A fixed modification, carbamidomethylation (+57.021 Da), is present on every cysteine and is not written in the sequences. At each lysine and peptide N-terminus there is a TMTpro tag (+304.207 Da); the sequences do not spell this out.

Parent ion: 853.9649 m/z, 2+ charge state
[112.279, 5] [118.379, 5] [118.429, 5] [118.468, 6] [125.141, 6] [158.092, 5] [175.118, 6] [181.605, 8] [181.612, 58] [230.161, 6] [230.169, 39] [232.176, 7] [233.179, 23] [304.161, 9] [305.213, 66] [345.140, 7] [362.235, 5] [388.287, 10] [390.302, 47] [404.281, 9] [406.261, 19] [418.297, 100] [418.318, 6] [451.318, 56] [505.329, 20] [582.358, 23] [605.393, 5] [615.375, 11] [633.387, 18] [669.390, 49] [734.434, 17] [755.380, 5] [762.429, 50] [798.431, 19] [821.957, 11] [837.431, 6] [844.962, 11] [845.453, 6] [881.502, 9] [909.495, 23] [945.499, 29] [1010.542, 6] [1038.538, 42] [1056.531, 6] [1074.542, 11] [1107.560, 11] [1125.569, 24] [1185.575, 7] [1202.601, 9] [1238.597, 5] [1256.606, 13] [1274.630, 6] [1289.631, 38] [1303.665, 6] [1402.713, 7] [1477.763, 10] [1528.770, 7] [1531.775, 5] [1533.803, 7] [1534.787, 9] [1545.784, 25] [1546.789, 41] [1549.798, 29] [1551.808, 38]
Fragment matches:
mz,ion
451.318,y1+ +K
582.358,y2+ +M
669.390,y3+ +S
798.431,y4+ +E
945.499,y5+ +F
1074.542,y6+ +E
1202.601,y7+ +Q
1289.631,y8+ +S
418.297,b1+ +I
505.329,b2+ +S
633.387,b3+ +Q
762.429,b4+ +E
909.495,b5+ +F
1038.538,b6+ +E
1125.569,b7+ +S
1256.606,b8+ +M
1056.531,y6-H2O+
1185.575,y7-NH3+
615.375,b3-H2O+
1107.560,b7-H2O+
1238.597,b8-H2O+
390.302,a1+
605.393,a3+
734.434,a4+
881.502,a5+
1010.542,a6+
844.962,precursor-H2O++
845.453,precursor-NH3++
345.140,int(SQE)
305.213,whole tag
Peptide: ISQEFESMK [0.99]
Modifications: only the fixed ones
Calculated monoisotopic mass: 1705.9206 Da
Precursor mass error: -3.1 ppm
Matched intensity: 62%
Precursor neutral mass: 1705.915 Da

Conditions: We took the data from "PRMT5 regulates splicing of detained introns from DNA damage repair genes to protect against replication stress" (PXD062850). Organism: Homo sapiens. Sample details: material: Merkel cell carcinoma cells. Protein digestion was performed with trypsin. The measurements used Orbitrap Eclipse as the mass spectrometer and HCD for fragmentation.